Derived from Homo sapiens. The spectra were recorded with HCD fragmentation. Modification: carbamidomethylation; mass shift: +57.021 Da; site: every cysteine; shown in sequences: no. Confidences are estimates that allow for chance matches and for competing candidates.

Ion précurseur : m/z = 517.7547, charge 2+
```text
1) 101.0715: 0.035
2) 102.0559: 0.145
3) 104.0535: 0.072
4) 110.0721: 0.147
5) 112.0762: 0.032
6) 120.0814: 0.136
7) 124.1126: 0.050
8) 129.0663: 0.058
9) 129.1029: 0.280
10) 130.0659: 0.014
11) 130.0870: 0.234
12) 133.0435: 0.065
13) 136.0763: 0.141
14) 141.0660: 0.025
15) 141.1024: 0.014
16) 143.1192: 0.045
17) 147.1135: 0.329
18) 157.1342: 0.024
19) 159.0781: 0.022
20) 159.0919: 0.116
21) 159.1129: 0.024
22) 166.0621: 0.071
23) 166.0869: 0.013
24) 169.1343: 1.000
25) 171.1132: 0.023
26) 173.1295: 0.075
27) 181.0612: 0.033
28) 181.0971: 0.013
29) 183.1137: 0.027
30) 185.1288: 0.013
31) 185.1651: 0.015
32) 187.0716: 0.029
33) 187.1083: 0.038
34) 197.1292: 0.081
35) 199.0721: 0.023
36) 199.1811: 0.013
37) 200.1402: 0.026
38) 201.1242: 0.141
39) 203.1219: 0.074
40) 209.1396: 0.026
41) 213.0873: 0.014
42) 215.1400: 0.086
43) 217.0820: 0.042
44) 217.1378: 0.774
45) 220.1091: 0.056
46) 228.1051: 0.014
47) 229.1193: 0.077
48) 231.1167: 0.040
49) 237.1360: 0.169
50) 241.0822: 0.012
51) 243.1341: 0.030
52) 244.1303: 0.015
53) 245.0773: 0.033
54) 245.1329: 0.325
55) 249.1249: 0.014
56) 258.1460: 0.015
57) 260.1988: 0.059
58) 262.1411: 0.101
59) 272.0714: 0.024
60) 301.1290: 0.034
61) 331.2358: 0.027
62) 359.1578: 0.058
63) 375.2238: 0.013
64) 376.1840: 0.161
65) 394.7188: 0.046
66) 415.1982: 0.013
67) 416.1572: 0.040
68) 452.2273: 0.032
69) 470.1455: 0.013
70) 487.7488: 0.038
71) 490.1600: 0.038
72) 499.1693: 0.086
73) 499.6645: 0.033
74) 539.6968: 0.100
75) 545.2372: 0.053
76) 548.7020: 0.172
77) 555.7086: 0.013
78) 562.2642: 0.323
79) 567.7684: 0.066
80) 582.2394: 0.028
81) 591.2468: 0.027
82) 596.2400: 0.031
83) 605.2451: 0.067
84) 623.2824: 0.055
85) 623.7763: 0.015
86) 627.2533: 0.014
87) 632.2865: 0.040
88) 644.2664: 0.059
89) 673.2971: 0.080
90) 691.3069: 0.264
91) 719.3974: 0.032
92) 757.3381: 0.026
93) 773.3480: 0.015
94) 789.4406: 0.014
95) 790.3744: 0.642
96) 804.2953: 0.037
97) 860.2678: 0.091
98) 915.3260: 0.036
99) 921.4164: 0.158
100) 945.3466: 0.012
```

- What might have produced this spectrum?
  LMVEWNDK
Posterior probability: 0.99

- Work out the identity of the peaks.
  y1 +K (147.1135), y2 +D (262.1411), y3 +N (376.1840), y4 +W (562.2642), y5 +E (691.3069), y6 +V (790.3744), y7 +M (921.4164), b2 +LM (245.1329), y1-H2O (129.1029), y1-NH3 (130.0870), y2-H2O (244.1303), y3-NH3 (359.1578), y4-NH3 (545.2372), y5-H2O (673.2971), y6-NH3 (773.3480), a2 (217.1378), VE-CO internal (201.1242), MV-CO internal (203.1219), VE internal (229.1193), MV internal (231.1167), WN internal (301.1290), VEW internal (415.1982), WND internal (416.1572), imm E (102.0559), imm M (104.0535), imm W (159.0919)

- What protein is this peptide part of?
  Branched-chain-amino-acid aminotransferase, mitochondrial (BCAT2, O15382), residues 66 to 73.

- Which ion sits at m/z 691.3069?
  The annotation at m/z 691.3069 is y5, which stands for the last 5 residues (EWNDK), charge 1+.

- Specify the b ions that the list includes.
  b2.